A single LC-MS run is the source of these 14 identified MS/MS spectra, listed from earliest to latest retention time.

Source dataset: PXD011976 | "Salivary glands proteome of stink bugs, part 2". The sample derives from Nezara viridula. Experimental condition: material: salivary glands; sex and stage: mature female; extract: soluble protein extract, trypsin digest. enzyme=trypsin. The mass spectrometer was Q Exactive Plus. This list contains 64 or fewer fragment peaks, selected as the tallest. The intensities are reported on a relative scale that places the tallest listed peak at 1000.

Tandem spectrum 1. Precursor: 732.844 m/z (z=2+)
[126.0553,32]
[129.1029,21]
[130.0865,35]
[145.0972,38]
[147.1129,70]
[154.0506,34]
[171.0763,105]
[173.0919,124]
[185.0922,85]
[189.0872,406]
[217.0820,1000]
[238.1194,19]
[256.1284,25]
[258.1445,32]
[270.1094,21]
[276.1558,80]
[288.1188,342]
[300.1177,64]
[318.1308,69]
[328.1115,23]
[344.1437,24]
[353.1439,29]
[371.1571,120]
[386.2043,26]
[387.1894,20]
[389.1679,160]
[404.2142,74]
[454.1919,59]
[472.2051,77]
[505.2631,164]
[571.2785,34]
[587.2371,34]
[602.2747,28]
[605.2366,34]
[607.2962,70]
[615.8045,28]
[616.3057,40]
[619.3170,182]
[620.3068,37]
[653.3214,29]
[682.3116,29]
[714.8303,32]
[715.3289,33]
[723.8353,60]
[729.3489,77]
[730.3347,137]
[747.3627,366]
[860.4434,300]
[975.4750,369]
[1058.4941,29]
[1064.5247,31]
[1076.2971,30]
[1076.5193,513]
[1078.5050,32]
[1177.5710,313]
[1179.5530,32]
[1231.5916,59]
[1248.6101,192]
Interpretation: SEATTDIQNTQEK
Reliability: confident, 99%
Monoisotopic mass: 1463.6740 Da | Share of listed intensity explained: 84% | Source protein: Reticulon-like protein (NEZAVI_LOCUS14993, A0A9P0MWU2) | Organism: Nezara viridula | Order not shown by the fragments: S1-E2, Q8-N9
Peak assignments:
217.0820 → b2
1076.5193 → y9
189.0872 → a2
975.4750 → y8
747.3627 → y6
288.1188 → b3
1177.5710 → y10
860.4434 → y7
1248.6101 → y11
505.2631 → y4
389.1679 → b4
730.3347 → y6-NH3
173.0919 → internal AT
371.1571 → b4-H2O
276.1558 → y2
729.3489 → y6-H2O
472.2051 → b5-H2O
404.2142 → y3
147.1129 → y1
318.1308 → internal TTD
300.1177 → internal TTD-H2O
723.8353 → prec-H2O^2
1231.5916 → y11-NH3
616.3057 → y11-H2O^2 13C
145.0972 → internal AT-CO
130.0865 → y1-NH3
605.2366 → b6
587.2371 → b6-H2O
258.1445 → y2-H2O
615.8045 → y11-H2O^2
602.2747 → y5-NH3
386.2043 → y3-H2O
129.1029 → y1-H2O
270.1094 → b3-H2O
387.1894 → y3-NH3

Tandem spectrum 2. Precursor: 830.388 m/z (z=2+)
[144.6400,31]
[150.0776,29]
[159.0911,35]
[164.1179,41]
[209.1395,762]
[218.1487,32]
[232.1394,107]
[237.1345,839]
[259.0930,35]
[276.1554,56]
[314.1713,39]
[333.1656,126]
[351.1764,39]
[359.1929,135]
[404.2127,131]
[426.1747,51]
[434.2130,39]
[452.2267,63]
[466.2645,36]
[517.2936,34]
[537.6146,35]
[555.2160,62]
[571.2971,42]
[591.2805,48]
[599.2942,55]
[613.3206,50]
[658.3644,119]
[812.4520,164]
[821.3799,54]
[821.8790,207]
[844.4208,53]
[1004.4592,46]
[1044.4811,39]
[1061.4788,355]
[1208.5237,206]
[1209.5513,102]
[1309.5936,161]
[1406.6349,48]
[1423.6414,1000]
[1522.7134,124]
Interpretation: HVNTFGC[Carbamidomethyl]GEQGQLGR
Reliability: confident, 99%
Monoisotopic mass: 1658.7583 Da | Share of listed intensity explained: 74% | Source protein: RCC1-like domain-containing protein (NEZAVI_LOCUS6676, A0A9P0H7A1) | Organism: Nezara viridula | Order not shown by the fragments: G8-E9, Q10-L13, G14-R15
Peak assignments:
1423.6414 → y13
237.1345 → b2
209.1395 → a2
1061.4788 → y10
821.8790 → prec-NH3^2
1309.5936 → y12
333.1656 → b3-H2O
1522.7134 → y14
658.3644 → y6
232.1394 → y2
452.2267 → b4
599.2942 → b5
821.3799 → prec-H2O^2
844.4208 → y8
1004.4592 → y9
571.2971 → a5
351.1764 → b3
434.2130 → b4-H2O

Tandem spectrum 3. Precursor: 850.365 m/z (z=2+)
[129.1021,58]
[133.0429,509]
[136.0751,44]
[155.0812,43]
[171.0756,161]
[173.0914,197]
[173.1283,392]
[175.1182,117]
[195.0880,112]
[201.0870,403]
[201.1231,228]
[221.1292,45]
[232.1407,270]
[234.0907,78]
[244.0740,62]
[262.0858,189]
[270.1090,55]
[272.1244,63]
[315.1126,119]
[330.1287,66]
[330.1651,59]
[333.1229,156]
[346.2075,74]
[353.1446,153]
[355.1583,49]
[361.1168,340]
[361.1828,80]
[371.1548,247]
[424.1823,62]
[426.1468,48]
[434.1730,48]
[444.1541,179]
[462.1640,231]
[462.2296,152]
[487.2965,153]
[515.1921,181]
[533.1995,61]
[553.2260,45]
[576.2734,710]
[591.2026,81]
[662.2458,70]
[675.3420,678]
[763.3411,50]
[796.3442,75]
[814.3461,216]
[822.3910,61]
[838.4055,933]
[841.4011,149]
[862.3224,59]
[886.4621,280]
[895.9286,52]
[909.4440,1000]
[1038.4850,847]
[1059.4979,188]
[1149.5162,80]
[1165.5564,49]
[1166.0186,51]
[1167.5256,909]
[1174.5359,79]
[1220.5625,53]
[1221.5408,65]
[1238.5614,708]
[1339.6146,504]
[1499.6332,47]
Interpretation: AEC[Carbamidomethyl]TAEEAYVNTEGR
Reliability: confident, 99%
Monoisotopic mass: 1698.7155 Da | Share of listed intensity explained: 74% | Source protein: Malic enzyme (NEZAVI_LOCUS13784, A0A9P0HMS0) | Organism: Nezara viridula | Order not shown by the fragments: A1-E2
Peak assignments:
909.4440 → y8
838.4055 → y7
1167.5256 → y10
1038.4850 → y9
576.2734 → y5
1238.5614 → y11
675.3420 → y6
133.0429 → immonium C(cam)
1339.6146 → y12
201.0870 → b2
361.1168 → b3
232.1407 → y2
462.1640 → b4
173.0914 → a2
262.0858 → internal C[Carbamidomethyl]T
515.1921 → b5-H2O
444.1541 → b4-H2O
333.1229 → a3
462.2296 → y4
175.1182 → y1
1149.5162 → y10-H2O
361.1828 → y3
234.0907 → internal C[Carbamidomethyl]T-CO
662.2458 → b6
330.1287 → internal AEE
1221.5408 → y11-NH3
244.0740 → internal C[Carbamidomethyl]T-H2O
533.1995 → b5
862.3224 → b8
1220.5625 → y11-H2O
434.1730 → a4
1499.6332 → y13
136.0751 → immonium Y

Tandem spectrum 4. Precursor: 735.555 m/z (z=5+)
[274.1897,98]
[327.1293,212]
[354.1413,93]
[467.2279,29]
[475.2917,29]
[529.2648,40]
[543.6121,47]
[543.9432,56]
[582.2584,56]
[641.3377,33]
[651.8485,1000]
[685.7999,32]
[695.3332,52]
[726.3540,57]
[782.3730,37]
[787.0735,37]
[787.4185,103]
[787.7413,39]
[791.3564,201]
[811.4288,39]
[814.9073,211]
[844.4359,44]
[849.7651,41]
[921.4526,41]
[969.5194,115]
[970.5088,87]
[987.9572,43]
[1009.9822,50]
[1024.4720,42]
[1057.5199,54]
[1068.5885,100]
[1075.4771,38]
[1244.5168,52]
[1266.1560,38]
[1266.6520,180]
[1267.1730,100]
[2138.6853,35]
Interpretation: SHELDLSMDTDAPARPTHAPGGDPHVQTVTHEVR
Reliability: fairly confident, 90%
Monoisotopic mass: 3672.7339 Da | Share of listed intensity explained: 69% | Source protein: Dynein heavy chain, cytoplasmic (NEZAVI_LOCUS2277, A0A9P0DZZ6) | Organism: Nezara viridula | Order not shown by the fragments: S1-E3, M8-D11, P13-H18, P20-D23, P24-H25, Q27-V29, T30-E32, V33-R34
Peak assignments:
651.8485 → y11^2
327.1293 → internal PGGD
814.9073 → y15^2
791.3564 → b23^3
969.5194 → y8
1068.5885 → y9
274.1897 → y2
354.1413 → b3
543.9432 → y15^3 13C
582.2584 → b5
695.3332 → b6
1244.5168 → b11
543.6121 → y15^3
987.9572 → b18^2
782.3730 → b7
787.0735 → y22^3
641.3377 → y5
467.2279 → b4

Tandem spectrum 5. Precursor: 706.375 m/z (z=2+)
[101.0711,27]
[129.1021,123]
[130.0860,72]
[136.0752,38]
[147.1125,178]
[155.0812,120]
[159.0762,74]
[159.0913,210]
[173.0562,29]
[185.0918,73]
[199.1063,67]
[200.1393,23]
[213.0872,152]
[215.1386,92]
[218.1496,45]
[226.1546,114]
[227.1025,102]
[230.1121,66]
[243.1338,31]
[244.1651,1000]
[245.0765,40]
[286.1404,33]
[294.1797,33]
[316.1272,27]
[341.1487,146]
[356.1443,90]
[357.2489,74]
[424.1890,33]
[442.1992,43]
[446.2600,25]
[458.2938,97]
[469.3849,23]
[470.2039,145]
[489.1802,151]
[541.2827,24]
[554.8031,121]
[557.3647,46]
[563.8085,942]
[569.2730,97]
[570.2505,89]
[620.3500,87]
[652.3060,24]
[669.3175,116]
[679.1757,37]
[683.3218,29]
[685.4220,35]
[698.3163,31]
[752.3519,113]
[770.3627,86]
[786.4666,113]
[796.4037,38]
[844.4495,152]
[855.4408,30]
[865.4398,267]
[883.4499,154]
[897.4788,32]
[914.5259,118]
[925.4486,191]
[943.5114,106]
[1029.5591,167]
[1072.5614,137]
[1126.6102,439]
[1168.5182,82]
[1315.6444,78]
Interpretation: GDIPDQTQVTIPK
Reliability: confident, 99%
Monoisotopic mass: 1410.7355 Da | Share of listed intensity explained: 58% | Order not shown by the fragments: G1-D2
Peak assignments:
244.1651 → y2
563.8085 → y10^2
1126.6102 → y10
147.1125 → y1
1029.5591 → y9
213.0872 → internal PD
129.1021 → y1-H2O
554.8031 → y10-H2O^2
914.5259 → y8
669.3175 → internal PDQTQV
226.1546 → y2-H2O
786.4666 → y7
458.2938 → y4
215.1386 → internal TI
570.2505 → internal PDQTQ
620.3500 → y11^2
357.2489 → y3
185.0918 → internal PD-CO
130.0860 → y1-NH3
230.1121 → internal QT
557.3647 → y5
685.4220 → y6
286.1404 → b3
173.0562 → b2
101.0711 → immonium Q

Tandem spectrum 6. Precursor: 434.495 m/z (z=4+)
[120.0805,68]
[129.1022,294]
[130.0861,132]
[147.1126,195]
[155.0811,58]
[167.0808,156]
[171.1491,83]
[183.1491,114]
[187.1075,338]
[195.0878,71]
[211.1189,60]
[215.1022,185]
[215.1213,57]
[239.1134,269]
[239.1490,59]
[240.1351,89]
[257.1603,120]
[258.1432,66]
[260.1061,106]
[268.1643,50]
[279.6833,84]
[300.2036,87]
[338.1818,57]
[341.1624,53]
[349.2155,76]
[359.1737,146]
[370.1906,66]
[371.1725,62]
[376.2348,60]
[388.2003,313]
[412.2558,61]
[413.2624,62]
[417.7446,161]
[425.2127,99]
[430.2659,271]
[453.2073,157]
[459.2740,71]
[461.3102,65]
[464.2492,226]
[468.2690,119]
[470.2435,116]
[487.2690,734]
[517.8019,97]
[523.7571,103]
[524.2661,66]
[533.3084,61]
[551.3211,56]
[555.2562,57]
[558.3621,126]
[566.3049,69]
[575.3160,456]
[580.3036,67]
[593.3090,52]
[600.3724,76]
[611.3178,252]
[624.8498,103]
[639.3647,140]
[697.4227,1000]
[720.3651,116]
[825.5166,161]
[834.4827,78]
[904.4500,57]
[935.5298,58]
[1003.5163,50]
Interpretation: KQMVVDVTHPGLPSVK
Reliability: confident, 99%
Monoisotopic mass: 1733.9498 Da | Share of listed intensity explained: 71% | Source protein: 40S ribosomal protein S24 (NEZAVI_LOCUS15581, A0A9P0HTF2) | Organism: Nezara viridula | Order not shown by the fragments: K1-Q2, G11-L12, P13-V15
Peak assignments:
697.4227 → y7
487.2690 → b4
575.3160 → y11^2
187.1075 → internal SV
388.2003 → b3
129.1022 → y1-H2O
430.2659 → y4
239.1134 → internal TH
147.1126 → y1
215.1022 → internal VD
417.7446 → y8^2
453.2073 → internal DVTH
359.1737 → internal QMV
130.0861 → y1-NH3
257.1603 → b2
468.2690 → y9^2
470.2435 → b4-NH3
260.1061 → internal QM
624.8498 → y12^2
517.8019 → y10^2
240.1351 → b2-NH3
834.4827 → y8
600.3724 → y6
349.2155 → y7^2
459.2740 → a4
566.3049 → y11-H2O^2
120.0805 → b2-H2O^2
370.1906 → b3-H2O
371.1725 → b3-NH3
412.2558 → y4-H2O
211.1189 → internal TH-CO
239.1490 → b2-H2O
935.5298 → y9
155.0811 → internal PG
338.1818 → internal VTH
551.3211 → internal PGLPSV
268.1643 → internal PGL

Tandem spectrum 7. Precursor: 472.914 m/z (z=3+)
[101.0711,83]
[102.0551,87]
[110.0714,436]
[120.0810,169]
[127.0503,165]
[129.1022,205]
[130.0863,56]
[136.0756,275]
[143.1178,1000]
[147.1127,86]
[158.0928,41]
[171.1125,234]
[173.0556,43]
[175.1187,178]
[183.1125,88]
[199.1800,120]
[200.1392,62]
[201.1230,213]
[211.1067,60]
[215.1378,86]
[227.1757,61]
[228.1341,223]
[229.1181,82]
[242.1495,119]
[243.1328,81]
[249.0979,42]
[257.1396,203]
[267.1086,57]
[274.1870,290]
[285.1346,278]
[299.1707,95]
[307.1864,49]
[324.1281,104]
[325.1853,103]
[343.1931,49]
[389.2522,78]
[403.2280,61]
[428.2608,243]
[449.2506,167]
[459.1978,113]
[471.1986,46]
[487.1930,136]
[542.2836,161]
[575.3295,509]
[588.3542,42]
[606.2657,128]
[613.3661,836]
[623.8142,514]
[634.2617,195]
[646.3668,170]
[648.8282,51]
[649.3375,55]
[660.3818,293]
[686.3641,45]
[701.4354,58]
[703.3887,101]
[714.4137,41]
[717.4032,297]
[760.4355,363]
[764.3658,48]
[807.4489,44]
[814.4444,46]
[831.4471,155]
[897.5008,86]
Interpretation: AVYGEHFPIEVR
Reliability: confident, 99%
Monoisotopic mass: 1415.7197 Da | Share of listed intensity explained: 60% | Source protein: Signal transducer and activator of transcription (NEZAVI_LOCUS1269, A0A9P0GXQ9) | Organism: Nezara viridula | Order not shown by the fragments: A1-V2, G4-E5, P8-I9
Peak assignments:
143.1178 → a2
613.3661 → y5
623.8142 → y10^2
110.0714 → immonium H
760.4355 → y6
274.1870 → y2
285.1346 → internal HF
136.0756 → immonium Y
171.1125 → b2
201.1230 → internal EV-CO
257.1396 → internal HF-CO
175.1187 → y1
120.0810 → immonium F
449.2506 → y7^2
542.2836 → y9^2
487.1930 → internal YGEH
324.1281 → internal GEH
102.0551 → immonium E
897.5008 → y7
215.1378 → internal IE-CO
229.1181 → internal EV
243.1328 → internal IE
403.2280 → y3
211.1067 → internal EV-H2O
267.1086 → internal EH
307.1864 → y5^2
471.1986 → internal GEHF
249.0979 → internal EH-H2O
158.0928 → y1-NH3
Likely co-fragmented peptide: LNAAWLTR, 2+, precursor 472.77. Ions: b2 228.1341, b3 299.1707, y3 389.2522, y4 575.3295, y5 646.3668, y6 717.4032, y7 831.4471

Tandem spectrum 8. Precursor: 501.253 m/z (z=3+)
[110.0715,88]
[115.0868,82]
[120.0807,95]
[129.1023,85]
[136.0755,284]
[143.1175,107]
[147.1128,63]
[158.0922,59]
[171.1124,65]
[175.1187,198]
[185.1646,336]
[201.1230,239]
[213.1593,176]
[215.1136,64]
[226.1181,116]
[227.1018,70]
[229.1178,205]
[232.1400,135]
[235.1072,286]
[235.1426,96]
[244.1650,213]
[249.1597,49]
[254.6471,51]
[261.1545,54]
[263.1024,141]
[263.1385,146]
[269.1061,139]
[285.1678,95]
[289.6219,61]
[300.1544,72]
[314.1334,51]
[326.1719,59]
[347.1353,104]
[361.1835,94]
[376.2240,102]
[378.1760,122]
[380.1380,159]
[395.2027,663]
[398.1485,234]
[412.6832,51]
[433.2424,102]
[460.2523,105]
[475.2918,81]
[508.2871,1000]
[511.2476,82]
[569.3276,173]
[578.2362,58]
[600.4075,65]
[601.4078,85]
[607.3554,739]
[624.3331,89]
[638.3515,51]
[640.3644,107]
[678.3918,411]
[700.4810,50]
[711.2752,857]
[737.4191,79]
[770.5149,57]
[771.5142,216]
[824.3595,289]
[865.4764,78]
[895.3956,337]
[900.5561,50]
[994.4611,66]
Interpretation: HMEPTDLAVIYGR
Reliability: confident, 99%
Monoisotopic mass: 1500.7395 Da | Share of listed intensity explained: 66% | Source protein: alpha-amylase (NEZAVI_LOCUS2885, A0A9P0EDS8) | Organism: Nezara viridula | Order not shown by the fragments: H1-M2, P4-D6
Peak assignments:
508.2871 → y4
711.2752 → b6
607.3554 → y5
395.2027 → y3
678.3918 → y6
895.3956 → b8
824.3595 → b7
136.0755 → immonium Y
201.1230 → internal DL-CO
398.1485 → b3
229.1178 → internal DL
175.1187 → y1
380.1380 → b3-H2O
269.1061 → b2
232.1400 → y2
378.1760 → y3-NH3
143.1175 → internal AV-CO
347.1353 → b6-H2O^2
433.2424 → internal VIYG
110.0715 → immonium H
300.1544 → internal DLA
227.1018 → internal EP
994.4611 → b9
171.1124 → internal AV
215.1136 → y2-NH3
289.6219 → b5-H2O^2
158.0922 → y1-NH3
578.2362 → b5-H2O
412.6832 → b7^2
314.1334 → internal PTD
254.6471 → y4^2
Likely co-fragmented peptide: IVYVYPQAPEVPK, 3+, precursor 501.61. Ions: y1 147.1128, b2 213.1593, y2 244.1650, b3 376.2240, b4 475.2918, y5 569.3276, b5 638.3515, y6 640.3644, y8 865.4764

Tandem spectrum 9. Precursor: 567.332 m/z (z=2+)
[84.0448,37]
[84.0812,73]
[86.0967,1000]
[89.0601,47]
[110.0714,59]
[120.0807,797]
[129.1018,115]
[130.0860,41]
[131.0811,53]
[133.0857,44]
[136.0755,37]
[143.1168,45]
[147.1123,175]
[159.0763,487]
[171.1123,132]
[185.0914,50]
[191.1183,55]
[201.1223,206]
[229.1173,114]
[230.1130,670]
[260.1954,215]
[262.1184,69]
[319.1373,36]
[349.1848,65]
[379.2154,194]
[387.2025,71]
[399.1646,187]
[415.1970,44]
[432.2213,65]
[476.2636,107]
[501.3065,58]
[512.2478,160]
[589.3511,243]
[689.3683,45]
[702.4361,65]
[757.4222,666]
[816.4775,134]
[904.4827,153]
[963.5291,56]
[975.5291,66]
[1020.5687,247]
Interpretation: IGFNILTDIK
Reliability: confident, 99%
Monoisotopic mass: 1132.6492 Da | Share of listed intensity explained: 55% | Source protein: Lipid scramblase CLPTM1L (NEZAVI_LOCUS4039, A0A9P0EBB1) | Organism: Nezara viridula | Order not shown by the fragments: T7-D8
Peak assignments:
86.0967 → immonium L/I
120.0807 → immonium F
1020.5687 → y9
589.3511 → y5
260.1954 → y2
201.1223 → internal DI-CO
147.1123 → y1
816.4775 → y7
171.1123 → b2
129.1018 → y1-H2O
229.1173 → internal DI
476.2636 → y4
84.0812 → immonium K-NH3
262.1184 → internal FN
702.4361 → y6
432.2213 → b4
143.1168 → a2
415.1970 → b4-NH3
130.0860 → y1-NH3
319.1373 → internal GFN
Likely co-fragmented peptide: TGAFPWDLVK, 2+, precursor 567.30. Ions: b2 159.0763, b3 230.1130, y6 757.4222, y7 904.4827, y8 975.5291

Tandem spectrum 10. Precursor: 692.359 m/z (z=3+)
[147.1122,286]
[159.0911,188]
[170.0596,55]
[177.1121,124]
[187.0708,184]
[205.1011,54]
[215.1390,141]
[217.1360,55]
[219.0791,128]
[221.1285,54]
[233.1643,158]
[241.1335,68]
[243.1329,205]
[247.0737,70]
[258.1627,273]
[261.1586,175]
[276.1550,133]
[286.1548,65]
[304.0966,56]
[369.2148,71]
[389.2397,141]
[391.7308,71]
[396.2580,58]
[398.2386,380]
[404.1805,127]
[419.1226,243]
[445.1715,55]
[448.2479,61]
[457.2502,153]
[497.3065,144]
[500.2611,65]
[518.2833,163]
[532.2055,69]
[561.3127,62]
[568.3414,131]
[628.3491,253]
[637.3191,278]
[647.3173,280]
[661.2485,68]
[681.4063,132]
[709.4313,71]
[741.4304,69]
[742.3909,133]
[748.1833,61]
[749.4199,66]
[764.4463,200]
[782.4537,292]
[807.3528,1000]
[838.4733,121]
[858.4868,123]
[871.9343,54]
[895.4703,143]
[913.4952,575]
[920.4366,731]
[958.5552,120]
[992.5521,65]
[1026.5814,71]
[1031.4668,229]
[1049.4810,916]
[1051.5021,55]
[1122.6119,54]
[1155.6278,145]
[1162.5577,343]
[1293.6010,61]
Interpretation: WVKPGITMIELC[Carbamidomethyl]EELEK
Reliability: confident, 99%
Monoisotopic mass: 2074.0479 Da | Share of listed intensity explained: 66% | Source protein: Methionine aminopeptidase 2 (NEZAVI_LOCUS5968, A0A9P0MH79) | Organism: Nezara viridula | Order not shown by the fragments: W1-V2, K3-I6
Peak assignments:
807.3528 → y6
1049.4810 → y8
920.4366 → y7
913.4952 → b8
1162.5577 → y9
782.4537 → b7
147.1122 → y1
647.3173 → y5
258.1627 → a2
419.1226 → internal C[Carbamidomethyl]EE
1031.4668 → y8-H2O
243.1329 → internal IE
764.4463 → b7-H2O
159.0911 → immonium W
518.2833 → y4
457.2502 → b8^2
1155.6278 → b10
215.1390 → internal IT
389.2397 → y3
276.1550 → y2
681.4063 → b6
404.1805 → y6^2
391.7308 → b7^2
1026.5814 → b9
369.2148 → internal PGIT
532.2055 → internal ELC[Carbamidomethyl]E
286.1548 → b2
448.2479 → b8-H2O^2
1293.6010 → y10
396.2580 → internal KPGI

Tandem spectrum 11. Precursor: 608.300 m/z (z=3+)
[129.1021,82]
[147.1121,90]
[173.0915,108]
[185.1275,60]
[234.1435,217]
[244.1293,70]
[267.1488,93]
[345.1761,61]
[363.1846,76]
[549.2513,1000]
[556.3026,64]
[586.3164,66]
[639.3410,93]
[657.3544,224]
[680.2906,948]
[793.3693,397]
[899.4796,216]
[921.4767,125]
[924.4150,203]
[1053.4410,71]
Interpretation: TAIQTAAIEMLMGEESK
Reliability: confident, 99%
Monoisotopic mass: 1821.8852 Da | Share of listed intensity explained: 93% | Order not shown by the fragments: T1-A2, I3-A6, G13-E14
Peak assignments:
549.2513 → y5
680.2906 → y6
793.3693 → y7
657.3544 → b7
234.1435 → y2
899.4796 → b9
924.4150 → y8
173.0915 → b2
639.3410 → b7-H2O
147.1121 → y1
129.1021 → y1-H2O
363.1846 → y3
1053.4410 → y9
244.1293 → internal TAA
586.3164 → b6
345.1761 → y3-H2O
185.1275 → internal AI

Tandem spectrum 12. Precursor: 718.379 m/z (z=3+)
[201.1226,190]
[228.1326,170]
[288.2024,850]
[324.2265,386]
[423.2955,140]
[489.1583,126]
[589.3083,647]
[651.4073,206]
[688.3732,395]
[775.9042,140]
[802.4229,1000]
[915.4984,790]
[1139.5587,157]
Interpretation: EVPLLVSGGDDGVINVWDLR
Reliability: fairly confident, 90%
Monoisotopic mass: 2152.1164 Da | Share of listed intensity explained: 95% | Source protein: Glutamate-rich WD repeat-containing protein 1 (NEZAVI_LOCUS7610, A0A9P0ML81) | Organism: Nezara viridula | Order not shown by the fragments: E1-V6, S7-G12, W17-D18, L19-R20
Peak assignments:
802.4229 → y6
288.2024 → y2
915.4984 → y7
589.3083 → y4
688.3732 → y5
324.2265 → internal PLL
651.4073 → b6
201.1226 → a2
228.1326 → internal IN
1139.5587 → b12
423.2955 → internal VPLL

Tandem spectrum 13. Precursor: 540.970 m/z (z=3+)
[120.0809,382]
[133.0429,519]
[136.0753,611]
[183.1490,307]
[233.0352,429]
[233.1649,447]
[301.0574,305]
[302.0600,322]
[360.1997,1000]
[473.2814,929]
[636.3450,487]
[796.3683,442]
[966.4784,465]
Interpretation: FLPLALGLC[Carbamidomethyl]YLGQR
Reliability: fairly confident, 90%
Monoisotopic mass: 1619.8858 Da | Share of listed intensity explained: 79% | Source protein: 26S proteasome non-ATPase regulatory subunit 2 (NEZAVI_LOCUS13276, A0A9P0MVE6) | Organism: Nezara viridula | Order not shown by the fragments: F1-L6, G7-L8, G12-R14
Peak assignments:
360.1997 → y3
473.2814 → y4
136.0753 → immonium Y
133.0429 → immonium C(cam)
636.3450 → y5
966.4784 → y8
233.1649 → a2
796.3683 → y6
120.0809 → immonium F

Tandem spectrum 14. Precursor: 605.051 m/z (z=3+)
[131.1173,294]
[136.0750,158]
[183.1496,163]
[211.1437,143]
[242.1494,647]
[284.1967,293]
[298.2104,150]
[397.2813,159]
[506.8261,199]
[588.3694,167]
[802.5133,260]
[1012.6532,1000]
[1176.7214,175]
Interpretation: LQVALLYPIAVFIKPK
Reliability: fairly confident, 90%
Monoisotopic mass: 1812.1277 Da | Share of listed intensity explained: 88% | Source protein: Disks large 1 tumor suppressor protein (NEZAVI_LOCUS9454, A0A9P0HDR7) | Organism: Nezara viridula | Order not shown by the fragments: L1-Q2, V3-L6, P8-I9, A10-K16
Peak assignments:
1012.6532 → y9
242.1494 → b2
284.1967 → internal VAL
802.5133 → y7
506.8261 → y9^2
588.3694 → y10^2
183.1496 → internal PI-CO
397.2813 → internal VALL
136.0750 → immonium Y
298.2104 → internal ALL
211.1437 → internal PI